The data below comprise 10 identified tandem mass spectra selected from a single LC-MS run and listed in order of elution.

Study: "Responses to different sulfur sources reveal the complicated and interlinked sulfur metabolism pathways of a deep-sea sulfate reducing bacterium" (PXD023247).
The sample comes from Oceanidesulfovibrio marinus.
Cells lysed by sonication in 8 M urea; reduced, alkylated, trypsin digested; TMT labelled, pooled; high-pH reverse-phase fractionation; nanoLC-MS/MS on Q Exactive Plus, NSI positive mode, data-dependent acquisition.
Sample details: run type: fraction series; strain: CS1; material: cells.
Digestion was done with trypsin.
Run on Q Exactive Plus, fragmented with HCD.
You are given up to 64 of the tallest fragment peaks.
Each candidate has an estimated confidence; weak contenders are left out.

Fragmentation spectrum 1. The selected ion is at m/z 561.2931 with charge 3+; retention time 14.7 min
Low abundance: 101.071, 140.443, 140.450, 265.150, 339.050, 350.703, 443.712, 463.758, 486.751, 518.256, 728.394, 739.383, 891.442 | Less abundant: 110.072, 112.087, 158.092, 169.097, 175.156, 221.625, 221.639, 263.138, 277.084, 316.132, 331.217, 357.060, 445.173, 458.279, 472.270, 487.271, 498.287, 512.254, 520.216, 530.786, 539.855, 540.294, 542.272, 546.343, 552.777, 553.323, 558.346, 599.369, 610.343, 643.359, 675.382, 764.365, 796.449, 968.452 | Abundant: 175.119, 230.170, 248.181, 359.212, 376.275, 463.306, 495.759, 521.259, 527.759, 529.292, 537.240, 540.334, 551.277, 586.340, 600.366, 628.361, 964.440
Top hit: [TMT6plex]-GGQGVPAM[Oxidation]EM[Oxidation]SK[TMT6plex] (confidence 99%)
Species: Oceanidesulfovibrio marinus
Interpreted peaks:
ion	m/z
b_5	628.361
intact tag	230.170
a_5	600.366
b_4	529.292
y_2	463.306
y_1	376.275
y_7++	527.759
y_7-CH4SO++	495.759
PAM[Oxidation] internal	316.132
y_4-CH4SO	675.382
y_3-CH4SO	546.343
y_3	610.343
PAM[Oxidation]E internal	445.173
b_3	472.270
b_7	796.449
y_4	739.383
imm Q	101.071
y_5++	443.712

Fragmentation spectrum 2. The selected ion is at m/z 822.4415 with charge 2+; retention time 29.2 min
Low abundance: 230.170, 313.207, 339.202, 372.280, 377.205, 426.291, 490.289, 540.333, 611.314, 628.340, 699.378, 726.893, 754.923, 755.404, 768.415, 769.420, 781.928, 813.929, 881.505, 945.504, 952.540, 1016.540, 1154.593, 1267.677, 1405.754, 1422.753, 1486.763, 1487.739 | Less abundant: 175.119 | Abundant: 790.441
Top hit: [TMT6plex]-M[Oxidation]LNNNLAPLQDR (confidence 90%)
Interpreted peaks:
ion	m/z
prec-CH4SO++	790.441
y_1	175.119
intact tag	230.170
b_7-CH4SO	952.540
y_5	628.340
prec-NH3++	813.929
y_5-NH3	611.314
y_6	699.378
b_1	377.205
b_7	1016.540
b_11-CH4SO	1405.754
b_6-CH4SO	881.505
y_10	1154.593
b_5-CH4SO	768.415
y_11	1267.677
b_2-CH4SO	426.291
b_6	945.504
PLQ internal	339.202
b_2	490.289
b_3-CH4SO	540.333

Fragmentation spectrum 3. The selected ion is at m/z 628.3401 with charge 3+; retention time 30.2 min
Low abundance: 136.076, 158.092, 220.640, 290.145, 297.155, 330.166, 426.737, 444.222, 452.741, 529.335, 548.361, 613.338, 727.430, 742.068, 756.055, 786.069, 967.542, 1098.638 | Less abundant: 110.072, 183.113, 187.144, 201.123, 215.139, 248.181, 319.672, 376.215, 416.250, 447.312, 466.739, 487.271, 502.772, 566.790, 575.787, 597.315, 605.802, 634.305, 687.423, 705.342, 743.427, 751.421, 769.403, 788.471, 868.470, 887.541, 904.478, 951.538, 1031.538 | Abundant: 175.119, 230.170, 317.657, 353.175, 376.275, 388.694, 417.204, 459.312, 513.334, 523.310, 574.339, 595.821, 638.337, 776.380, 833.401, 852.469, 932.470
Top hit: [TMT6plex]-EQM[Oxidation]AAGVVTLDM[Oxidation]K[TMT6plex] (confidence 99%)
Species: Oceanidesulfovibrio marinus
Interpreted peaks:
ion	m/z
b_6	833.401
y_3	638.337
y_1	376.275
intact tag	230.170
b_7	932.470
y_3-CH4SO	574.339
y_2	523.310
y_2-CH4SO	459.312
y_5	852.469
b_5	776.380
y_5-CH4SO	788.471
b_4	705.342
y_4	751.421
y_4-CH4SO	687.423
y_3++	319.672
b_3	634.305
b_7-CH4SO	868.470
y_4++	376.215
b_6-CH4SO	769.403
b_8	1031.538
y_6	951.538
y_6-CH4SO	887.541
a_7	904.478
b_2	487.271
TLD internal	330.166
y_5++	426.737
b_8-CH4SO	967.542

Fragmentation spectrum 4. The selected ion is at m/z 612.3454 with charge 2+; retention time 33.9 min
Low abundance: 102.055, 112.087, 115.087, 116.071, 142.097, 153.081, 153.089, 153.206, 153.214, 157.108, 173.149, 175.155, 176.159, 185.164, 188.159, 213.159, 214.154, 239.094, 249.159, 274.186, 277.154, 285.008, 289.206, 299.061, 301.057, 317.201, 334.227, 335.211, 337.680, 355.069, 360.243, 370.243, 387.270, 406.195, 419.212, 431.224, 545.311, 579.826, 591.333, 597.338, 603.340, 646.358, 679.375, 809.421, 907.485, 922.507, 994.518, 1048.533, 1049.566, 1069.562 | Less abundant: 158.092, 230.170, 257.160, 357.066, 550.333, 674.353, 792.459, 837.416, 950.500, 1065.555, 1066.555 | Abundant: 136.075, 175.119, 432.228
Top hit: [TMT6plex]-SDLEYIVR (confidence 99%)
Species: Oceanidesulfovibrio marinus
Interpreted peaks:
ion	m/z
y_1	175.119
b_2	432.228
imm Y	136.075
b_4	674.353
b_5	837.416
intact tag	230.170
y_2-NH3	257.160
y_4	550.333
b_6	950.500
y_6	792.459
y_1-NH3	158.092
prec-H2O++	603.340
b_7	1049.566
b_1	317.201
b_3	545.311
y_2	274.186
imm R-NH3	112.087
y_3-NH3	370.243
y_7	907.485
y_1-H2O	157.108
a_4	646.358
a_1	289.206
y_3	387.270
IV internal	213.159
a_5	809.421
IV-CO internal	185.164
y_5	679.375
a_6	922.507
YI internal	277.154
LEY internal	406.195
YI-CO internal	249.159
imm E	102.055

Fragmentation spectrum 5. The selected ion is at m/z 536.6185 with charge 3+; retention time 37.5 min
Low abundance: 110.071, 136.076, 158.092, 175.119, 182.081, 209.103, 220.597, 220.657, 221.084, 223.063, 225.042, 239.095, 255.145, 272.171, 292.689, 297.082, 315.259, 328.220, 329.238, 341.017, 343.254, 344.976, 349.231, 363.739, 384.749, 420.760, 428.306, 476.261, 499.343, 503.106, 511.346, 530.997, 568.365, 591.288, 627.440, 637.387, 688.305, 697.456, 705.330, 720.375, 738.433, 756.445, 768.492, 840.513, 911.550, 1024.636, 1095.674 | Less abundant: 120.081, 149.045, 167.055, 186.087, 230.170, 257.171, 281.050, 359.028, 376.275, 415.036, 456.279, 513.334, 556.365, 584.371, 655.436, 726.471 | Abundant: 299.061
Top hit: [TMT6plex]-IPAGSTFNDGFPR (confidence 90%)
Species: Oceanidesulfovibrio marinus
Interpreted peaks:
ion	m/z
imm F	120.081
intact tag	230.170
b_1	343.254
y_4	476.261
y_6	705.330
b_4	568.365
y_5	591.288
b_6-H2O	738.433
y_2	272.171
b_6	756.445
y_1-NH3	158.092
y_1	175.119
a_1	315.259
b_3	511.346
y_6-NH3	688.305
y_2-NH3	255.145
b_5-H2O	637.387

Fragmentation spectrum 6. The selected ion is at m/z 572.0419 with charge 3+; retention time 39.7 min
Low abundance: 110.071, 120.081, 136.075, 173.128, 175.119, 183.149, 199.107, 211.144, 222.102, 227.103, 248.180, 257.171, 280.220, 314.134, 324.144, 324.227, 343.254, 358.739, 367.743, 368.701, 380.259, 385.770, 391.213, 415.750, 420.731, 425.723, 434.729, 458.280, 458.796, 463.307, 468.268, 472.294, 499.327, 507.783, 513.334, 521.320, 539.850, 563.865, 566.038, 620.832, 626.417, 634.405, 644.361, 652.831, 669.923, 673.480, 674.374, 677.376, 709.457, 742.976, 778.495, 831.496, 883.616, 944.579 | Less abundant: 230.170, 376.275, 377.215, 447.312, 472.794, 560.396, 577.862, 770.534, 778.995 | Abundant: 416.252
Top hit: [TMT6plex]-K[TMT6plex]EDIPLLAK[TMT6plex] (confidence 99%)
Interpreted peaks:
ion	m/z
b_3++	416.252
y_1	376.275
b_4++	472.794
y_5	770.534
y_2	447.312
y_3	560.396
intact tag	230.170
b_6++	577.862
y_6	883.616
b_5++	521.320
b_3	831.496
IP internal	211.144
y_4	673.480
IP-CO internal	183.149
y_5++	385.770
b_7++	634.405
b_4	944.579
b_2++	358.739
b_8++	669.923
IPL internal	324.227
prec-H2O+++	566.038

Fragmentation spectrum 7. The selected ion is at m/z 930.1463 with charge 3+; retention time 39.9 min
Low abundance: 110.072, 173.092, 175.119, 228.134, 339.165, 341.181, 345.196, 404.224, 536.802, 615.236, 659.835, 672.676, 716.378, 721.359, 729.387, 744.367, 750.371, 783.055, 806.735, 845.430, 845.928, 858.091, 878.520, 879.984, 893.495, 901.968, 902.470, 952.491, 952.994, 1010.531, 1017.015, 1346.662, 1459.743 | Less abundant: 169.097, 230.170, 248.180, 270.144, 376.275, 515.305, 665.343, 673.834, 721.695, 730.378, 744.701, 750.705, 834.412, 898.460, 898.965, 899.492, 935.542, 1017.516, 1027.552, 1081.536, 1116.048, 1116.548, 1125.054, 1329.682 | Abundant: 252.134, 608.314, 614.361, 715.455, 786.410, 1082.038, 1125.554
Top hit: [TMT6plex]-GIDIYTHGEMIPC[Carbamidomethyl]HGYPELK[TMT6plex] (confidence 90%)
Interpreted peaks:
ion	m/z
b_9++	608.314
y_4	715.455
b_10++	673.834
y_9++	665.343
y_9	1329.682
intact tag	230.170
b_11++	730.378
y_1	376.275
y_6	935.542
b_3	515.305
b_11	1459.743
imm H	110.072
b_10	1346.662
PC[Carbamidomethyl]HGY internal	615.236
y_7++	536.802
y_5	878.520

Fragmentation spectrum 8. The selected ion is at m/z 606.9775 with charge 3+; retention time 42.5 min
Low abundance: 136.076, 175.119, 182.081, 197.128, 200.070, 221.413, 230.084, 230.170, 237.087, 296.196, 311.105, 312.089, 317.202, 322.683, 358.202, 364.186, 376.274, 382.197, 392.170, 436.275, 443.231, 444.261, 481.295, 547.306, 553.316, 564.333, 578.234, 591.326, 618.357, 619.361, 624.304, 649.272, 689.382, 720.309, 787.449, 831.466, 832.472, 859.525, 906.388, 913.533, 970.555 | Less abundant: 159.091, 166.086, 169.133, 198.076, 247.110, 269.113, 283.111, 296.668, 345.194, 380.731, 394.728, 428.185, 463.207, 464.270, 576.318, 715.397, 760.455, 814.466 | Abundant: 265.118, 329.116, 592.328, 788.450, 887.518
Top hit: [TMT6plex]-GPYPAVVWAADAGC[Carbamidomethyl]R (confidence 90%)
Interpreted peaks:
ion	m/z
imm W	159.091
b_5	715.397
b_6	814.466
y_4	463.207
imm Y	136.076
y_7	720.309
b_3	547.306
intact tag	230.170
y_6	649.272
y_8	906.388
b_7	913.533
y_1	175.119
y_5	578.234
y_3	392.170

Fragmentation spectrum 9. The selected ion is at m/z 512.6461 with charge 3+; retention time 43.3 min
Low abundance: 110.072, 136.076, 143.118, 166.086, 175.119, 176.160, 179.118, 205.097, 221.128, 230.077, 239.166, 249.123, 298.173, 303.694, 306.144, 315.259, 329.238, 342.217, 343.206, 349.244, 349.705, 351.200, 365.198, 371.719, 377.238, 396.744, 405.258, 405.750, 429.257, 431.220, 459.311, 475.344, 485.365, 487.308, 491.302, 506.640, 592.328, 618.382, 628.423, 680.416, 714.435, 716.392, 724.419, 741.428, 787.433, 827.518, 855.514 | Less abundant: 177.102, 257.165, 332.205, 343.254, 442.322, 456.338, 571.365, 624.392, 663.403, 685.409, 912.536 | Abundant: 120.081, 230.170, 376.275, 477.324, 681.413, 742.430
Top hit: [TMT6plex]-IIDNGIGFTK[TMT6plex] (confidence 99%)
Species: Oceanidesulfovibrio marinus
Interpreted peaks:
ion	m/z
b_5	742.430
y_4	681.413
imm F	120.081
y_2	477.324
y_1	376.275
intact tag	230.170
b_3	571.365
GF-CO internal	177.102
y_4-H2O++	332.205
b_1	343.254
y_3	624.392
b_2	456.338
b_4	685.409
b_7	912.536
y_4-H2O	663.403
b_6	855.514
a_1	315.259
a_5	714.435
a_6	827.518
GF internal	205.097
b_5-H2O	724.419
DN internal	230.077
y_3-H2O++	303.694
y_2-H2O	459.311
FT-CO internal	221.128
prec-H2O+++	506.640
y_2++	239.166
GFT internal	306.144
FT internal	249.123

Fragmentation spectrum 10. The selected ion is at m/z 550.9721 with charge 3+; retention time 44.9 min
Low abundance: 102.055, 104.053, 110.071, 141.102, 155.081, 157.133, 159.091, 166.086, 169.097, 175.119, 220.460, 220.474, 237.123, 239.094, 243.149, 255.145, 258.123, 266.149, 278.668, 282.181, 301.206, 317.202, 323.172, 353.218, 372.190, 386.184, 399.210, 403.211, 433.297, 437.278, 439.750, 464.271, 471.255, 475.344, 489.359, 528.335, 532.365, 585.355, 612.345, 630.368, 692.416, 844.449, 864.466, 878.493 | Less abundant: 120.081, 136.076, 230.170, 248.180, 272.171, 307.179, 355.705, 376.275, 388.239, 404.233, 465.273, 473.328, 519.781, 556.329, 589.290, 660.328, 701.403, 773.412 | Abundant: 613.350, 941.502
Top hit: [TMT6plex]-SAPAGPPAIAWMPR (confidence 99%)
Interpreted peaks:
ion	m/z
b_5	613.350
y_8	941.502
y_5	660.328
b_2	388.239
y_4	589.290
b_4	556.329
y_9++	519.781
y_6	773.412
intact tag	230.170
y_2	272.171
y_2-NH3	255.145
y_7	844.449
y_3	403.211
imm W	159.091
AP internal	169.097
b_8	878.493
a_5	585.355
y_1	175.119
PPA internal	266.149
y_8++	471.255
a_4	528.335
b_1	317.202
imm M	104.053
AP-CO internal	141.102
y_3-NH3	386.184
GP internal	155.081
PAI internal	282.181
PAGP internal	323.172
AW internal	258.123
PAIA internal	353.218